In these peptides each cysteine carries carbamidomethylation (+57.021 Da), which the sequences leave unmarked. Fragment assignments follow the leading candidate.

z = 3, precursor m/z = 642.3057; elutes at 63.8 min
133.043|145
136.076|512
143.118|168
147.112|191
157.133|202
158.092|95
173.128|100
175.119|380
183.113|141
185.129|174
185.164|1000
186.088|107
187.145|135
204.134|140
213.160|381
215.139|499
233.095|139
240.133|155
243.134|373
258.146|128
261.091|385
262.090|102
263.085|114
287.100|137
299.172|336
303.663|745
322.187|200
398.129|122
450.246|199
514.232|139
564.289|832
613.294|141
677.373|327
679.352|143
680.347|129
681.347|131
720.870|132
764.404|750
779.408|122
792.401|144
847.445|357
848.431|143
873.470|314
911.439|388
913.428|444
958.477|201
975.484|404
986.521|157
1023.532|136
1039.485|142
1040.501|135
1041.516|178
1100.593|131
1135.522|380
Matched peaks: y1 (175.119), y2 (322.187), y3 (450.246), y4 (564.289), y5 (677.373), y6 (764.404), y7 (911.439), b2 (213.160), b6 (613.294), y1-NH3 (158.092), y7-CH4SO (847.445), a2 (185.164), int. DGN (287.100), immonium C(cam) (133.043)
Suggested sequence: IVDGNNLCQM(+15.99)SLNQFR (prob. 99%)
Modified residues: oxidation on M10
Elemental formula: C79H129N25O27S2
Calculated monoisotopic mass: 1923.8931 Da
Precursor mass error: +1.1 ppm
Cleavages seen: 9 of 15
Species: Streptococcus mutans
Order not shown by the fragments: I1-V2, D3-N6, L7-Q9

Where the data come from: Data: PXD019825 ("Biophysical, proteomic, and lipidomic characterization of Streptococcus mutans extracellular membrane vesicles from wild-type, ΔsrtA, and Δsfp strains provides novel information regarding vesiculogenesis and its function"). The sample was taken from Streptococcus mutans serotype C. Recorded for this sample: material: cytoplasmic membrane; medium: Terleckyj defined medium; genotype: wild type. The digest was prepared with trypsin. MS/MS acquired on Q Exactive HF.